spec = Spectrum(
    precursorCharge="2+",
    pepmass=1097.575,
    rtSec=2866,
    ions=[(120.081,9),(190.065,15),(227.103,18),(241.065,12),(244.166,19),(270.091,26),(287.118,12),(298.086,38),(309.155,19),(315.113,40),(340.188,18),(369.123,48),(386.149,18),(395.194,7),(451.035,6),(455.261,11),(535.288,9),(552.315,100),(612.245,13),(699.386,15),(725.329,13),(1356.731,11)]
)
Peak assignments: 244.166 -> y2 +PK, 455.261 -> y4 +PN, 552.315 -> y5 +P, 699.386 -> y6 +F, 1356.731 -> y13, 315.113 -> b2 +(cam)-C(cam)P, 386.149 -> b3 +A, 612.245 -> b5 +PE, 725.329 -> b6 +L, 535.288 -> y5-17, 190.065 -> a1, 287.118 -> a2, 227.103 -> internal PE, 309.155 -> internal PPN, 340.188 -> internal PEL, 395.194 -> internal PAPE, 120.081 -> imm(F)
Top hit: (cam)-C(cam)PAPELLGGPSVFIFPPNPK, long shot, 35%

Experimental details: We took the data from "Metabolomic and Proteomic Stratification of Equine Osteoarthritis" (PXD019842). Organism(s): Equus caballus. Conditions of this sample: material: synovial fluid; extract: native (no depletion). enzyme=trypsin. Data were collected on Q Exactive.